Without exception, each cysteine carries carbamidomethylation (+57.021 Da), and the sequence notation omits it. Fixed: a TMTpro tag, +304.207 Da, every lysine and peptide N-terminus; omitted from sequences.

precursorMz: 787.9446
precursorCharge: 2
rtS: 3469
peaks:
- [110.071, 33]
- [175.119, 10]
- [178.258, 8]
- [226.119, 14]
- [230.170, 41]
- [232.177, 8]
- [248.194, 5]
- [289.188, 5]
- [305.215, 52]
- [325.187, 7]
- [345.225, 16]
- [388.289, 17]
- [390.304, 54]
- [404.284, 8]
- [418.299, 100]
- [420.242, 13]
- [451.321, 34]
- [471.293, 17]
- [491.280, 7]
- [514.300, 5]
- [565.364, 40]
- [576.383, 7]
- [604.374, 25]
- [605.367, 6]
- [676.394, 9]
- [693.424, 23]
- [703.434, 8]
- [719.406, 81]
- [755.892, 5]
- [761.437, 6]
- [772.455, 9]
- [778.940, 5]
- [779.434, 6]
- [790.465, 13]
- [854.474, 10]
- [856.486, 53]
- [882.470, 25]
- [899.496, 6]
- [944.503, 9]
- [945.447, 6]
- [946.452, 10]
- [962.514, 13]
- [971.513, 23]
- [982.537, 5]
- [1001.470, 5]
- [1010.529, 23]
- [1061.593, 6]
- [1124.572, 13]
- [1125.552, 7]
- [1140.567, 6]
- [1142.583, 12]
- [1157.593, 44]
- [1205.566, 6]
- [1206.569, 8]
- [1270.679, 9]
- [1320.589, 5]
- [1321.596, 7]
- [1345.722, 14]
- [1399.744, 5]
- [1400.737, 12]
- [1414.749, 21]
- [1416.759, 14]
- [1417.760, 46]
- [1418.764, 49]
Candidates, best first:
  IWDYQNK (prob. 99%)
Modified residues: only the fixed ones | Chemical formula: C61[13C]14H113N13[15N]4O19 | Error: -0.2 ppm | Explained intensity: 54% | Cleavages seen: 6 of 6 | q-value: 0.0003 | Protein match: Coatomer subunit beta' (Copb2, O55029) | Taxon: Mus musculus | Order not fixed by the main ion series: none
Marked peaks:
418.299 → b1
719.406 → b3
390.304 → a1
856.486 → y4
305.215 → intact tag
1157.593 → y6
565.364 → y2
451.321 → y1
604.374 → b2
882.470 → b4
971.513 → y5
1010.529 → b5
693.424 → y3
1124.572 → b6
854.474 → a4
676.394 → y3-NH3
576.383 → a2
779.434 → prec-NH3^2
1140.567 → y6-NH3
778.940 → prec-H2O^2
982.537 → a5

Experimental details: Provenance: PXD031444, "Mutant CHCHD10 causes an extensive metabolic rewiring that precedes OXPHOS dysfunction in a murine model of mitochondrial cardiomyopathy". The sample derives from Mus musculus. Sample conditions: material: heart. Peptides were produced with trypsin as the protease. These are HCD spectra acquired on Orbitrap Fusion Lumos.